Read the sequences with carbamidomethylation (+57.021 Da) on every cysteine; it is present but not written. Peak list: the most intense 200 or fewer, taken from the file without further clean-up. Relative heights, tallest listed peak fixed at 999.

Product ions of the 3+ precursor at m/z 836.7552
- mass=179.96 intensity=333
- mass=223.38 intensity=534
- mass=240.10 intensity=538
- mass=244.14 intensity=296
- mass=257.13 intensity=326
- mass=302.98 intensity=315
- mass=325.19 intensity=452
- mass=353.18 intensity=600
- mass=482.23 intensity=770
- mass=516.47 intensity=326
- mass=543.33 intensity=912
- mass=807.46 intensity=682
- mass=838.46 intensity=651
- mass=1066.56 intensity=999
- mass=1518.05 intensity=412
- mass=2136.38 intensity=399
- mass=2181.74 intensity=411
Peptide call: QQIEMDIQTQNIEVGHTPASIR
Confidence: 0.60
Observed mass: 2507.244 Da
Fragment matches: 240.10: b2-NH3+ | 257.13: b2+ | 353.18: b3-NH3+ | 482.23: b4-NH3+ | 543.33: y5+ | 838.46: y8+ | 1066.56: y10+

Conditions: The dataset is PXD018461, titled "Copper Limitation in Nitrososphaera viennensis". Derived from Nitrososphaera viennensis EN76. Sample details: strain: EN76; material: cells; treatment: copper limitation (TETA chelator); time: 13 days; extract: TRIzol protein extract. Protein digestion was performed with trypsin. The peptides were measured on Q Exactive Plus. Processing: isotope clusters collapsed and converted to charge 1; other peaks left as measured.